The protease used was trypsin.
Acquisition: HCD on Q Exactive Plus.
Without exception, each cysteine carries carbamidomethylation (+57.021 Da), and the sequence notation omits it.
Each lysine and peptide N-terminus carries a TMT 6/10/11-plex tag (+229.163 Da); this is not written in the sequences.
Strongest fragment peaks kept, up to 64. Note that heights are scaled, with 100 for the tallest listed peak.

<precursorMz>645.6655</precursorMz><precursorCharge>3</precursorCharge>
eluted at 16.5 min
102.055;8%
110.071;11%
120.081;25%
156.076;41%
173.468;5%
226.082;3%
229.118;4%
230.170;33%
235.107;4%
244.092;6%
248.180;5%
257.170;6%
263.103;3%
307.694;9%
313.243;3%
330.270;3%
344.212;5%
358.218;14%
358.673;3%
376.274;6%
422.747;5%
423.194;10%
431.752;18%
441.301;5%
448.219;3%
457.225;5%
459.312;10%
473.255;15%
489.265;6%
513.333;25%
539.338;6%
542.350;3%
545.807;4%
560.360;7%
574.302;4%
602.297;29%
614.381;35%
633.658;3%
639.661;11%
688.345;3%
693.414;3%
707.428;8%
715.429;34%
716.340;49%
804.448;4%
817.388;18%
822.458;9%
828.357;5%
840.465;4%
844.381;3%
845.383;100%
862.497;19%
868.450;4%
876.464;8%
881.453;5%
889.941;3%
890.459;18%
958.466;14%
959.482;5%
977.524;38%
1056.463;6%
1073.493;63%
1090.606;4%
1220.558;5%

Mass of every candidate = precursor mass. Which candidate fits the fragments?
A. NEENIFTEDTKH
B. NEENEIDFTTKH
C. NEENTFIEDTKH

B, namely NEENEIDFTTKH. Tally of matched b and y ions: 11 for A, 22 for B and 11 for C.

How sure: confident, 99%
Matched peaks: 845.383: b5+ | 1073.493: b7+ | 716.340: b4+ | 156.076: y1+ | 977.524: y6+ | 614.381: y3+ | 715.429: y4+ | 230.170: whole tag | 602.297: b3+ | 513.333: y2+ | 120.081: immonium F | 862.497: y5+ | 431.752: y5++ | 890.459: b11++ | 817.388: a5+ | 473.255: b2+ | 958.466: b6+ | 358.218: y4++ | 639.661: precursor-H2O+++ | 110.071: immonium H | 459.312: int TK | 307.694: y3++ | 102.055: immonium E | 707.428: int FTTK | 560.360: int TTK | 1056.463: b7-NH3+ | 489.265: y6++ | 244.092: int EN | 257.170: y2++ | 344.212: b1+ | 1220.558: b8+ | 441.301: int TK-H2O | 881.453: b11-H2O++ | 828.357: b5-NH3+ | 422.747: y5-H2O++ | 229.118: int ID | 1090.606: y7+ | 235.107: int DF-CO | 574.302: a3+ | 545.807: y7++ | 688.345: a4+ | 226.082: int EN-H2O | 542.350: int TTK-H2O | 263.103: int DF